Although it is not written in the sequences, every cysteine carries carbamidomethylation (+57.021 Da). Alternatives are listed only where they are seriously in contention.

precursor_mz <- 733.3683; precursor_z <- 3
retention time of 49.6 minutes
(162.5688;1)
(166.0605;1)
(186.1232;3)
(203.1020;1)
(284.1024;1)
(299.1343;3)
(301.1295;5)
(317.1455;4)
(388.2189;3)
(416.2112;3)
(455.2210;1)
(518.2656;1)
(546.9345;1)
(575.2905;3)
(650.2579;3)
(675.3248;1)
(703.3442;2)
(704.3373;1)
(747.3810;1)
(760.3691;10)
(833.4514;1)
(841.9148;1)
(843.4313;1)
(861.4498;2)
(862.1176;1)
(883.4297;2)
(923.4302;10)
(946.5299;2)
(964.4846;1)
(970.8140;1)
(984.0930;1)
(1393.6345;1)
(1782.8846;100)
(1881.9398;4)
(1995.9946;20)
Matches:
1) TTNVPTYRAASIYGGAGGQGTR, probability 90%
Formula: C93H148N30O32; Error: -2.1 ppm; Share of listed intensity explained: 84%; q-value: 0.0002; Neutral mass: 2197.083 Da; Residues the ladder does not order: T6-I12, G15-A16, G18-R22
Explained peaks: 203.1020 = b2, 299.1343 = b3-H2O, 317.1455 = b3, 388.2189 = a4, 416.2112 = b4, 518.2656 = y5, 575.2905 = y6, 703.3442 = y8, 760.3691 = y9, 843.4313 = y17++, 883.4297 = y18-NH3++, 923.4302 = y10, 1782.8846 = y18, 1881.9398 = y19, 1995.9946 = y20

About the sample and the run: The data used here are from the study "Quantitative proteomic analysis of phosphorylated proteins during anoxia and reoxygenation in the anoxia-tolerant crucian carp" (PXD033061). The sample was taken from Carassius carassius. Conditions of this sample: material: brain; extract: phosphopeptides (TiO2 enrichment). The enzyme used for digestion was trypsin. Measured on Q Exactive.